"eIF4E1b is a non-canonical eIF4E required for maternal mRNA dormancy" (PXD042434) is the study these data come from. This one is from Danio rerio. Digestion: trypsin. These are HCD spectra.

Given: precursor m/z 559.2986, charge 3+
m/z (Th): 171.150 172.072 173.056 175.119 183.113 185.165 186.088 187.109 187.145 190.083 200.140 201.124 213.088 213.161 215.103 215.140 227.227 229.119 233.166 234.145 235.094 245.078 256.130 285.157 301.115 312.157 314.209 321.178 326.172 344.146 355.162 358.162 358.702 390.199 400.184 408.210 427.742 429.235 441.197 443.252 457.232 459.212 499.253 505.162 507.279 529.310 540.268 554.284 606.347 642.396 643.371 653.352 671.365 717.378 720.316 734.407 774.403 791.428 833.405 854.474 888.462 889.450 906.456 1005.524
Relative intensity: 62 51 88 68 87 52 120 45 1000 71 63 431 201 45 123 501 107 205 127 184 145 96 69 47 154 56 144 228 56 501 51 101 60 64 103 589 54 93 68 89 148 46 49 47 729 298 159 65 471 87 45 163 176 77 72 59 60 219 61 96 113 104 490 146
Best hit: TIVEDIVDGQVVSSSK
Match confidence: 99%
Mods: none; Molecular formula: C71H122N18O28; Precursor error: +3.8 ppm; Bonds covered: 12 of 15; Protein match: Keratin 15 (krt15, B0UYS0); Species: Danio rerio
Marked peaks: 187.15 a2 | 507.28 y5 | 408.21 y4 | 344.15 int VED | 215.14 b2 | 906.46 y9 | 606.35 y6 | 201.12 int VE-28 | 321.18 y3 | 791.43 y8 | 229.12 int VE | 234.15 y2 | 671.37 b6 | 653.35 b6-18 | 540.27 b5-18 | 301.12 int DGQ | 457.23 int IVED | 1005.52 y10 | 314.21 b3 | 215.10 int VD | 186.09 int GQ | 400.18 int VDGQ | 358.16 int EDI | 245.08 int ED | 443.25 b4 | 173.06 int DG | 717.38 y7-17 | 390.20 y4-18 | 358.70 y7-18^2+ | 774.40 y8-17 | 734.41 y7 | 185.17 int IV-28 | 285.16 int GQV | 643.37 a6 | 187.11 int VS | 213.16 int IV